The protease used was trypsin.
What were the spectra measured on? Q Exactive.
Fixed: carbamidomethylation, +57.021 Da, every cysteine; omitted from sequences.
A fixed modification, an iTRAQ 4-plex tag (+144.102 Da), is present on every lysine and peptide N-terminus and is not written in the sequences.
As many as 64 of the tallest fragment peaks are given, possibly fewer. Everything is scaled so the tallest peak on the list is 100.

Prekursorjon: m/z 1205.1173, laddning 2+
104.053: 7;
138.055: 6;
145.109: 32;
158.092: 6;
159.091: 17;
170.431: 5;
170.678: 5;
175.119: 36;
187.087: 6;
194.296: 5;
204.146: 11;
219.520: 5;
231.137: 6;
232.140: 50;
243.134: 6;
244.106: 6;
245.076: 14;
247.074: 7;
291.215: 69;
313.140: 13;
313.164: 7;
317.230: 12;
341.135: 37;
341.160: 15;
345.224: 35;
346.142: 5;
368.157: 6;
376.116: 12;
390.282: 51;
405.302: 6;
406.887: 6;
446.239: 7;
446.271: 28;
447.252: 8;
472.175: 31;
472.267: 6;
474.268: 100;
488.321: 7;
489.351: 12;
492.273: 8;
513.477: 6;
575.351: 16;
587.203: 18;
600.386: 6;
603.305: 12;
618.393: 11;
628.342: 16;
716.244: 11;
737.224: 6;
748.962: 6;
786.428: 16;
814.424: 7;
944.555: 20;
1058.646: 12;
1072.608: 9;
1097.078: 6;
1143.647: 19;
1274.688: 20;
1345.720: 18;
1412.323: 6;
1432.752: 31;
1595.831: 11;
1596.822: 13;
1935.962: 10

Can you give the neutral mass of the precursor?
Subtract 1.00728 from the m/z and multiply the result by 2: 2408.220 Da.

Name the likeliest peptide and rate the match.
SLEPGWYSAMAQGQAISTLVR
Posterior probability: 0.99

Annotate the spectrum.
ion	m/z
b3+	474.268
b1+	232.140
y1+	175.119
b2+	345.224
whole tag	145.109
y14+	1432.752
a3+	446.271
y9+	944.555
y12+	1274.688
y11+	1143.647
y13+	1345.720
imm(W)	159.091
b5+	628.342
a6+	786.428
y5+	575.351
int PGW	341.160
y15+ isotope	1596.822
a2+	317.230
y15+	1595.831
a1+	204.146
y18+	1935.962
y10+	1072.608
b6+	814.424
imm(M)	104.053
y4+	488.321
y1-NH3+	158.092
int LE	243.134
int GW	244.106

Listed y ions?
y1, y4, y5, y9, y10, y11, y12, y13, y14, y15 and y18.